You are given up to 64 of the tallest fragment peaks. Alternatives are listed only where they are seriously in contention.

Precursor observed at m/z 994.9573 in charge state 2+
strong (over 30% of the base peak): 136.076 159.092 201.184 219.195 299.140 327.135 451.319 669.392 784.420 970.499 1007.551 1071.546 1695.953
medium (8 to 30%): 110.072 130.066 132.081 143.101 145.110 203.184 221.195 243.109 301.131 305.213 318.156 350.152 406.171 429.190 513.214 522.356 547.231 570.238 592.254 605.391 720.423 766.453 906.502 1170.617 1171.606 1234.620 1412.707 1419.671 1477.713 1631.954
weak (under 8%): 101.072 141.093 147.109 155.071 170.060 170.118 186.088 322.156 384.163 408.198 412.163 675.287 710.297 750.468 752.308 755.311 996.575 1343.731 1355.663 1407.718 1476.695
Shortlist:
1. YYWGGQYTWDM[Oxidation]AK[iTRAQ8plex] (confidence 99%)
PTMs: oxidation on M11 and an iTRAQ 8-plex tag on K13 | Monoisotopic mass: 1987.9081 Da | Precursor mass error: -4.1 ppm | Intensity explained: 67% | Bonds covered: 10 of 12 | Protein: Fibrinogen beta chain (FGB, P02675) | Organism: Homo sapiens | Order not fixed by the main ion series: G5-Q6
Annotated peaks: {"Imm-Q": 101.07, "Imm-Y": 136.08, "Imm-W": 159.09, "int. GQ": 186.09, "int. GGQ": 243.11, "a2": 299.14, "int. WGG": 301.13, "intact tag": 305.21, "int. YW-CO": 322.16, "b2": 327.14, "int. YW": 350.15, "int. GGQY": 406.17, "int. WGGQ": 429.19, "y1": 451.32, "b3": 513.21, "y2": 522.36, "b4": 570.24, "y3-CH4SO": 605.39, "y3": 669.39, "y4-CH4SO": 720.42, "b6": 755.31, "y4": 784.42, "y5-CH4SO": 906.50, "y5": 970.50, "y6-CH4SO": 1007.55, "y6": 1071.55, "y7-CH4SO": 1170.62, "y7": 1234.62, "y10-CH4SO": 1412.71}

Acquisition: organism=Homo sapiens. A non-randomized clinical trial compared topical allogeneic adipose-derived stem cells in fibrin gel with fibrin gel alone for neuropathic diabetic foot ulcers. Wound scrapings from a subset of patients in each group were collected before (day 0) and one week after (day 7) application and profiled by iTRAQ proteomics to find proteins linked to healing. Conditions of this sample: material: wound scraping; clinical group: neuropathic diabetic foot ulcer. Protein digestion was performed with trypsin. Which instrument? Q Exactive. Fragments with a clear isotope pattern were recalculated as singly charged ions.